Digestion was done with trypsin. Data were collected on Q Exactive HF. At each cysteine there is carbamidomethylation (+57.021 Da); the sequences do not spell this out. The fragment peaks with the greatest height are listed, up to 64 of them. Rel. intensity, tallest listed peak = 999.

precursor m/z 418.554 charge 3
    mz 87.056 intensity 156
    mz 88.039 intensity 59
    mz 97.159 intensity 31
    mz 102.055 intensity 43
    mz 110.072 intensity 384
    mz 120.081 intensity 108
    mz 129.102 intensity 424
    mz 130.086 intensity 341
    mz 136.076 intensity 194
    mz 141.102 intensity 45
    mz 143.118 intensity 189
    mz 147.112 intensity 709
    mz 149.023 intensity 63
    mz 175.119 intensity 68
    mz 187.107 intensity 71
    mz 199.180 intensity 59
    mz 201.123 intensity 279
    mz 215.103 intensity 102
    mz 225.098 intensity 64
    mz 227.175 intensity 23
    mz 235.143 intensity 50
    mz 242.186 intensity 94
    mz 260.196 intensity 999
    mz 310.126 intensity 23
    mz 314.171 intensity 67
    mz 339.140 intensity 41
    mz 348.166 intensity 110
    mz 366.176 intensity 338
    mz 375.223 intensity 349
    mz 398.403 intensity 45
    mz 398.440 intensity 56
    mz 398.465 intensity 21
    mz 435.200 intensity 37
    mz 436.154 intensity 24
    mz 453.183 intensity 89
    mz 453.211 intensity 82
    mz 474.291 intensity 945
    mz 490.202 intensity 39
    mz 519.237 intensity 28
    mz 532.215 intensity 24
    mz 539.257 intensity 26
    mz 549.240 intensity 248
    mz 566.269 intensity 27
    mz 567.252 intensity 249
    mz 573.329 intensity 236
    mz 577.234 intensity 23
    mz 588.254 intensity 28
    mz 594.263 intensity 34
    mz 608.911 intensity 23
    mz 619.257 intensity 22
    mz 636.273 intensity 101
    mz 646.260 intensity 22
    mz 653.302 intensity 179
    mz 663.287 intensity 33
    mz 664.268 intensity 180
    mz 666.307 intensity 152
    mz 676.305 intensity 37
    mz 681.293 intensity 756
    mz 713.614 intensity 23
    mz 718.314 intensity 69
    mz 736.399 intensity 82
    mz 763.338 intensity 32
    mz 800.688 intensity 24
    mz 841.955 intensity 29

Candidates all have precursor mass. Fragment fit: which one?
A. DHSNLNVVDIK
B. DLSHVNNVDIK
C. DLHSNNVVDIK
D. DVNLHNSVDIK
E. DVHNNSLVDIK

C fits best. Matched b and y fragment ions: 6 for A, 5 for B, 8 for C, 5 for D and 5 for E.

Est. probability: 99%
Marked peaks: 87.056 immonium N | 88.039 a(1) | 110.072 immonium H | 129.102 y(1)-H2O | 130.086 y(1)-NH3 | 147.112 y(1) | 187.107 int. VD-CO | 201.123 a(2) | 215.103 int. VD | 225.098 int. HS | 242.186 y(2)-H2O | 260.196 y(2) | 314.171 int. VVD | 339.140 int. HSN | 348.166 b(3)-H2O | 366.176 b(3) | 375.223 y(3) | 435.200 b(4)-H2O | 453.183 int. HSNN | 453.211 b(4) | 474.291 y(4) | 539.257 a(5) | 549.240 b(5)-H2O | 567.252 b(5) | 653.302 a(6) | 663.287 b(6)-H2O | 664.268 b(6)-NH3 | 681.293 b(6) | 763.338 b(7)-NH3